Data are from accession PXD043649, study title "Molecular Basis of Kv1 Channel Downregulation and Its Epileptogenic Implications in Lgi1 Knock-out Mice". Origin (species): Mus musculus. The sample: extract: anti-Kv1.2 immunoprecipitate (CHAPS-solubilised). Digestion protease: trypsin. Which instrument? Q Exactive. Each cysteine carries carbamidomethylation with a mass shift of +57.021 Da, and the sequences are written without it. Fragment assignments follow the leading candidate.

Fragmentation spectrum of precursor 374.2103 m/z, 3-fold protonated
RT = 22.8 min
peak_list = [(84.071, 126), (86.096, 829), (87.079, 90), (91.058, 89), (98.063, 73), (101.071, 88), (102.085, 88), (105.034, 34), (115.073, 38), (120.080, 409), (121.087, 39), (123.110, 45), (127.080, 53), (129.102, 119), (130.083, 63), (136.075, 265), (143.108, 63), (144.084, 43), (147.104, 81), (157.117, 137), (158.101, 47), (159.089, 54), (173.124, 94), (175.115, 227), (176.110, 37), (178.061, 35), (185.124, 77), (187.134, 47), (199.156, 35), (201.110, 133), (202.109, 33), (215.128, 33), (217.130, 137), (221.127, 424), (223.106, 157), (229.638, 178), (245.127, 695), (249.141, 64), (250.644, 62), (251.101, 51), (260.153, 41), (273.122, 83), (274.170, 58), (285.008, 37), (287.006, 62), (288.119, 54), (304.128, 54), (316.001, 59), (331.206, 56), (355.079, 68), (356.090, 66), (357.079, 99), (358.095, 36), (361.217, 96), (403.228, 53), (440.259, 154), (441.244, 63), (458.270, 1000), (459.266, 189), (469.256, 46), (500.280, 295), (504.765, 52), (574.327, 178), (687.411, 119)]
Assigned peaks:
  175.115 y_1+
  574.327 y_5+
  687.411 y_6+
  245.127 y_2-NH3+
  459.266 y_4-H2O+
  86.096 immonium L/I
  136.075 immonium Y
Potential peptides:
- VNGYIPSKSR	fairly confident
Theoretical neutral mass: 1119.6037 Da | Mass error: +4.8 ppm | Matched intensity: 30% | Bonds covered: 3 of 9 | Protein match: Contactin-5 (Cntn5, P68500) | Location: 336-345 | Residues whose order the peaks leave open: V1-Y4, P6-S9